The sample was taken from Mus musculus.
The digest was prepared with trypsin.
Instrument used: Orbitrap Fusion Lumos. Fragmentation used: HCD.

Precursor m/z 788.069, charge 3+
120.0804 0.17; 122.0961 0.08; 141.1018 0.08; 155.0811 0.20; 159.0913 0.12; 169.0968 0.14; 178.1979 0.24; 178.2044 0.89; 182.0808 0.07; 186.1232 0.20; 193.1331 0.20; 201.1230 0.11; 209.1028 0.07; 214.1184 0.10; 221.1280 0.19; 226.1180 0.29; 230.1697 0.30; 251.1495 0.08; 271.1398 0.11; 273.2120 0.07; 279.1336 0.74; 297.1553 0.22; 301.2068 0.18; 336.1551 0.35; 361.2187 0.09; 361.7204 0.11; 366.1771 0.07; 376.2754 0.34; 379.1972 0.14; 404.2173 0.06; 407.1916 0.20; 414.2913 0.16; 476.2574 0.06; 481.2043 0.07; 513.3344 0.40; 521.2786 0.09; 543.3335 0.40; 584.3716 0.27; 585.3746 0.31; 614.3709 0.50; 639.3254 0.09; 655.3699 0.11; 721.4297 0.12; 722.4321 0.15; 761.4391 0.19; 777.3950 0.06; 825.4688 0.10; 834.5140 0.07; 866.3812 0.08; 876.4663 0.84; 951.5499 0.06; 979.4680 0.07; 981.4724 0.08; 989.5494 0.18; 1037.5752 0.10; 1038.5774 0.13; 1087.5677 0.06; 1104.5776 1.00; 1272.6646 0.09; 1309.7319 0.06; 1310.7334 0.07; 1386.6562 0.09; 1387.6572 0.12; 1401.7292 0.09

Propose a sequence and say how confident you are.
[+229.1629]-ALEAFDLDPAQWGVNVQPY [secure, 99%]

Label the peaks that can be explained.
* 120.0804 = imm(F)
* 159.0913 = imm(W)
* 182.0808 = y1
* 230.1697 = intact tag
* 271.1398 = internal-GVN
* 273.2120 = a1
* 279.1336 = y2
* 297.1553 = internal-PAQ
* 301.2068 = b1
* 407.1916 = y3
* 414.2913 = b2
* 543.3335 = b3
* 614.3709 = b4
* 639.3254 = internal-PAQWGV
* 761.4391 = b5
* 876.4663 = b6
* 989.5494 = b7
* 1104.5776 = b8
* 1272.6646 = b10

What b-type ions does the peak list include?
b1, b2, b3, b4, b5, b6, b7, b8 and b10.

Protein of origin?
Serine hydroxymethyltransferase, mitochondrial (Shmt2, Q9CZN7), residues 123 to 141.

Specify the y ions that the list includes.
y1, y2 and y3.

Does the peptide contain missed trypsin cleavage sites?
None present.